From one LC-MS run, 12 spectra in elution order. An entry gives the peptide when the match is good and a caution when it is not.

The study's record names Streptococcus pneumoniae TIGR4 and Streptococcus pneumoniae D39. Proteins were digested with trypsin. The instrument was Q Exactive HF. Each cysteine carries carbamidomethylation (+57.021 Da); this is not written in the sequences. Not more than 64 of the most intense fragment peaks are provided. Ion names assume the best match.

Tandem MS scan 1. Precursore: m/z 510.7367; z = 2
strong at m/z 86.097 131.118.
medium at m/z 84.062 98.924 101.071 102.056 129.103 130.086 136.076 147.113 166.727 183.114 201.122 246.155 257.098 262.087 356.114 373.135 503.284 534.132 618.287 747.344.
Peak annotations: none made
Ranking: no confident match

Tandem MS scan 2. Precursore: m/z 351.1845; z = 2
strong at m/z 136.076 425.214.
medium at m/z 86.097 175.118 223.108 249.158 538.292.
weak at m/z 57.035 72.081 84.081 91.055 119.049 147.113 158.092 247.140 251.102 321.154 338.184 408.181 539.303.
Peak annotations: none made
Ranking: none found

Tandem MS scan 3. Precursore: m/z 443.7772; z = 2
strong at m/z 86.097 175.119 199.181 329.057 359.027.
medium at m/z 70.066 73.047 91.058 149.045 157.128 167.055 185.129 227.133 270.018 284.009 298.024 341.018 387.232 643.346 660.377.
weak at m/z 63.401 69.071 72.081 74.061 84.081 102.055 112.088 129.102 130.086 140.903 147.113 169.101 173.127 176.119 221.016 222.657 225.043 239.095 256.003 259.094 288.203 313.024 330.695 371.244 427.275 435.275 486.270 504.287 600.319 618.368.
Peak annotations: none made
Ranking: no reliable match

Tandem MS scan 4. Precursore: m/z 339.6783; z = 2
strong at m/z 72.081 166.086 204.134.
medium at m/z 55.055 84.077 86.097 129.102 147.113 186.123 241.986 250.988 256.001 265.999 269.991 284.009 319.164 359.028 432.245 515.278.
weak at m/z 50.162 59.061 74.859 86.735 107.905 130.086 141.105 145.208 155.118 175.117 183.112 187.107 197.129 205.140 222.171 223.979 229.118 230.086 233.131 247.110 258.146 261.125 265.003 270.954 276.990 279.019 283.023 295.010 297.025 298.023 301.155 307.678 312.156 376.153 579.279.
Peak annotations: none made
Ranking: no confident match

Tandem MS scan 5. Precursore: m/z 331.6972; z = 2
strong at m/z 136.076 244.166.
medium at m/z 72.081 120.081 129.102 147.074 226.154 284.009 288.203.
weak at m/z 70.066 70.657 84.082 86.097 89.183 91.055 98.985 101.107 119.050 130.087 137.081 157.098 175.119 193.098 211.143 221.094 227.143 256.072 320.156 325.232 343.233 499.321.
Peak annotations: none made
Ranking: unidentified

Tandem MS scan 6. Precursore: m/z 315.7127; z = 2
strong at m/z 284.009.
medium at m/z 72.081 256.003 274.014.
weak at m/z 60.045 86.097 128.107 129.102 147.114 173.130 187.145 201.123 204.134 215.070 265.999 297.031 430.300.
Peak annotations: none made
Ranking: no reliable match

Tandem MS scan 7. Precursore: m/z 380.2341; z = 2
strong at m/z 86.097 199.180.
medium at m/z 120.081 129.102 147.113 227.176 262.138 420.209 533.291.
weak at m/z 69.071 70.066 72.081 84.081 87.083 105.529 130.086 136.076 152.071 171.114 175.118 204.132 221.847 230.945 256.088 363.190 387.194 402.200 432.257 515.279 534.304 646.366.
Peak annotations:
y(1): 147.113
y(2): 262.138
y(3): 363.190
y(4): 420.209
y(5): 533.291
y(6): 646.366
b(2): 227.176
y(1)-H2O: 129.102
y(1)-NH3: 130.086
y(4)-H2O: 402.200
y(5)-H2O: 515.279
a(2): 199.180
int. LG: 171.114
imm. K-NH3: 84.081
imm. L/I: 86.097
Ranking:
1. IILGTDK 50%
2. IIIGTDK 50%

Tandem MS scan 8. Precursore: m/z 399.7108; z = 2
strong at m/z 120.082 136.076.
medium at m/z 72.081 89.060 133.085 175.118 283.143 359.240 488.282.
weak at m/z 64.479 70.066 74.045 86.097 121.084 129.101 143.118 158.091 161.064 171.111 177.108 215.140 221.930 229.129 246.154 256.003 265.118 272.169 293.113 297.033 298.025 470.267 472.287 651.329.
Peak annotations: none made
Ranking: no reliable match

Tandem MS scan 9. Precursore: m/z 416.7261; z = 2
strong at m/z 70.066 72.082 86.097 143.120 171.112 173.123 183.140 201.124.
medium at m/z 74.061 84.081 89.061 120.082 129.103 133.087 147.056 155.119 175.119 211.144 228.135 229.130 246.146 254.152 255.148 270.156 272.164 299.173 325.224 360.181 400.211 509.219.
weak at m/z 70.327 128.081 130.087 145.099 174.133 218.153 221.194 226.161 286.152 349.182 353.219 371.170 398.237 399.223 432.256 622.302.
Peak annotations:
y(4): 509.219
y(5): 622.302
y(6)^2: 360.181
b(2): 211.144
y(1)-H2O: 129.103
y(1)-NH3: 130.087
y(2)-NH3: 201.124
imm. P: 70.066
imm. K-NH3: 84.081
imm. L/I: 86.097
Ranking:
1. LPICMAK 75%
2. something else 25%

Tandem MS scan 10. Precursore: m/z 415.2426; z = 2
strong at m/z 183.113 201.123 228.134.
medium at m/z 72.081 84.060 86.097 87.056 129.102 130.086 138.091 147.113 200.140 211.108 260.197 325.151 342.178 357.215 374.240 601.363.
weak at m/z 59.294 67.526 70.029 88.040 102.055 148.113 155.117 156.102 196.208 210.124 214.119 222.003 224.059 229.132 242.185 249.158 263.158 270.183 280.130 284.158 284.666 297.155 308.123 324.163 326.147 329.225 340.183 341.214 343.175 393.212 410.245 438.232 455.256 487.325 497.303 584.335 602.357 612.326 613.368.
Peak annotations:
y(1): 147.113
y(2): 260.197
y(3): 374.240
y(4): 487.325
y(5): 601.363
y(1)-H2O: 129.102
y(1)-NH3: 130.086
y(2)-H2O: 242.185
y(3)-NH3: 357.215
y(5)-NH3: 584.335
b(2)-H2O: 211.108
b(3)-H2O: 325.151
b(4)-H2O: 438.232
a(1): 102.055
a(2): 201.123
int. NL-CO: 200.140
int. VN: 214.119
int. NL: 228.134
int. NLN: 342.178
imm. V: 72.081
imm. L/I: 86.097
imm. N: 87.056
Ranking:
1. EVNLNIK 90%
Residues the ladder does not order: E1-V2

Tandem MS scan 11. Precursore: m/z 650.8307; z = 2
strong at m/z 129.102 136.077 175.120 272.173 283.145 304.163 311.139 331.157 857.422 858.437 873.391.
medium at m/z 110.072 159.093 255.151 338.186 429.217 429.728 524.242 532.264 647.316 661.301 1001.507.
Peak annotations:
y(1): 175.120
y(2): 304.163
y(4): 532.264
y(7): 873.391
y(8): 1001.507
a(2): 272.173
imm. W: 159.093
Ranking:
1. WIKPEDLDER 90%
Residues the ladder does not order: W1-I2, P4-D6, L7-D8

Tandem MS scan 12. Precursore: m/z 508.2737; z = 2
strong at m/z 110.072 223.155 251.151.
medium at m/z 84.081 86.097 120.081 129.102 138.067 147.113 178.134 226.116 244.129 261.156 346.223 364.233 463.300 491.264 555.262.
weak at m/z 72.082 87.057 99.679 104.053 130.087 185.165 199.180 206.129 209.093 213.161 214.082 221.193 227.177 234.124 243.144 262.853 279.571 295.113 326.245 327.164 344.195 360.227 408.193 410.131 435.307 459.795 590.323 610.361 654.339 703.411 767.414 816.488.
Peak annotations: none made
Ranking: unassigned